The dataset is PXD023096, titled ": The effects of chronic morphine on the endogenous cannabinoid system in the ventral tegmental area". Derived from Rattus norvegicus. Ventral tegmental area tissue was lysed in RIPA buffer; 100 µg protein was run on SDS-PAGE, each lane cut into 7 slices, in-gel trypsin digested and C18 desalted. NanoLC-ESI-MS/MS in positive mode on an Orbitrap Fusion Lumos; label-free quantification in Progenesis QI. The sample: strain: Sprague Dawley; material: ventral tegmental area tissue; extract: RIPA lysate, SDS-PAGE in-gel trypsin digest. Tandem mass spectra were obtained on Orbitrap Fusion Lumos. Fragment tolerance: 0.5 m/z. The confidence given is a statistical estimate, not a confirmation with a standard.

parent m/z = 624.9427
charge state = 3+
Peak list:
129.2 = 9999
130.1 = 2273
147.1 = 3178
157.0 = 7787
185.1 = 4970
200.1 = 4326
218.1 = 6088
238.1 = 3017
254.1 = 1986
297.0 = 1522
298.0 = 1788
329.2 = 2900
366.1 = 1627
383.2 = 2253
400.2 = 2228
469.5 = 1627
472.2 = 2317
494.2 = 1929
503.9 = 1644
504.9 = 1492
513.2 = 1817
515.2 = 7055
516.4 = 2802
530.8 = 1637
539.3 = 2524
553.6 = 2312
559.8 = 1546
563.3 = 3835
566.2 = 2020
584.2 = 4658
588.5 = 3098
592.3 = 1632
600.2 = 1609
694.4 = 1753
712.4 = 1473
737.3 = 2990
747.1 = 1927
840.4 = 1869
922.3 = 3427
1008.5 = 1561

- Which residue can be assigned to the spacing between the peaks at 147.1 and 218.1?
  Observed difference: 71.0. Matching residue: alanine (A). Residue mass: 71.0.

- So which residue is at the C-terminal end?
  Lysine, symbol K.

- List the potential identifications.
  #1 SPSEAKS(+79.97)PAGAKS(+79.97)PAEAK, 0.95

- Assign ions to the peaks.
  y1-H2O = 129.2, y1 = 147.1, a2 = 157.0, b2 = 185.1, y2-H2O = 200.1, y2 = 218.1, b3-H2O = 254.1, y3-H2O = 329.2, b4-H2O = 383.2, y4-H2O = 400.2, y9²⁺ = 469.5, b5 = 472.2, y5 = 515.2, y5 iso1 = 516.4, y11²⁺ = 553.6, y6-H3PO4 = 584.2, y12-H3PO4²⁺ = 588.5, prec-H3PO4³⁺ = 592.3, b6 = 600.2, y7-H3PO4 = 712.4, y14²⁺ = 737.3, y9-H3PO4 = 840.4, y11-H3PO4 = 1008.5

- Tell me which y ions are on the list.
  y1, y2, y5, y9, y11 and y14.

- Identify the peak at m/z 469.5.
  That's y9²⁺ at m/z 469.5, in other words the last 9 residues (GAKSPAEAK), charge 2+.

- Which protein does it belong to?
  Neurofilament heavy polypeptide (Nefh, P16884), residues 690 to 707.